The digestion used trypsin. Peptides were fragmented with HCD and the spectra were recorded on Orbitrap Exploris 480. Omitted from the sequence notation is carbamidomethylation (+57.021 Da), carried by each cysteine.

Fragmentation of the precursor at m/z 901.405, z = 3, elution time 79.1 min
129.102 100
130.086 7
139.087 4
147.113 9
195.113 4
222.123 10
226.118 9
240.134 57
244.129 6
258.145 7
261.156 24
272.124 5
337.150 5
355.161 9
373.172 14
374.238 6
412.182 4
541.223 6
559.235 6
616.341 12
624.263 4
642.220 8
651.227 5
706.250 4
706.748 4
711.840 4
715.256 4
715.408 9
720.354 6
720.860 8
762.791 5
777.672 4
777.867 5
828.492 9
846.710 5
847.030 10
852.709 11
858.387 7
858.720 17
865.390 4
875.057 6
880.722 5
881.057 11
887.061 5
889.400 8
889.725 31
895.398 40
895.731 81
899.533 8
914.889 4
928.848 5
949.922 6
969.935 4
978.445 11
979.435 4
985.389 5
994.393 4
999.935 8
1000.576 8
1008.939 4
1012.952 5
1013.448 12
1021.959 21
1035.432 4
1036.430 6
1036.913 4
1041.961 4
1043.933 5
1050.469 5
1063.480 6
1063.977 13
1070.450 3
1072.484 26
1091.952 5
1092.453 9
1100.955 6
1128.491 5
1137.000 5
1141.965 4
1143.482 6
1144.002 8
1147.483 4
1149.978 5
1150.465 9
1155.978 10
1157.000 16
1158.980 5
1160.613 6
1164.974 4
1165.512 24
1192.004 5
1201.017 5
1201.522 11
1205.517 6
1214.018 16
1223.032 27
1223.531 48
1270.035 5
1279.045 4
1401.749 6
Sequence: EKDGETSGSQEDQLCTALVNQLNK with a potassium ion in place of a proton (+37.956 Da) (unlocalised)
Match confidence: 90%
Annotated peaks: 129.10 (y1-H2O), 130.09 (y1-NH3), 147.11 (y1), 240.13 (b2-H2O), 244.13 (y2-NH3), 258.15 (b2), 261.16 (y2), 355.16 (b3-H2O), 373.17 (b3), 374.24 (y3), 412.18 (b4-H2O), 541.22 (b5-H2O), 559.24 (b5), 616.34 (y5), 642.22 (b12-H2O^2), 651.23 (b12^2), 706.25 (b13-H2O^2), 706.75 (b13-NH3^2), 715.26 (b13^2), 715.41 (y6), 762.79 (b14-H2O^2), 777.87 (y13^2), 828.49 (y7), 858.39 (y23^3), 858.72 (y23^3 13C), 895.40 (prec-H2O^3), 895.73 (prec-NH3^3), 899.53 (y8), 928.85 (b17-H2O^2), 949.92 (y16^2), 969.94 (y17-NH3^2), 978.45 (y17^2), 985.39 (b18-H2O^2), 994.39 (b18^2), 1000.58 (y9), 1012.95 (y18-H2O^2), 1013.45 (y18-NH3^2), 1021.96 (y18^2), 1035.43 (b19-NH3^2), 1043.93 (b19^2), 1063.48 (y19-H2O^2), 1063.98 (y19-NH3^2), 1072.48 (y19^2), 1091.95 (b20-H2O^2), 1092.45 (b20-NH3^2), 1100.96 (b20^2), 1128.49 (y20-NH3^2), 1137.00 (y20^2), 1155.98 (b21-H2O^2), 1157.00 (y21-NH3^2), 1160.61 (y10), 1164.97 (b21^2), 1165.51 (y21^2), 1214.02 (y22-H2O^2), 1223.03 (y22^2), 1223.53 (y22^2 13C), 1270.04 (b23-NH3^2), 1401.75 (y12)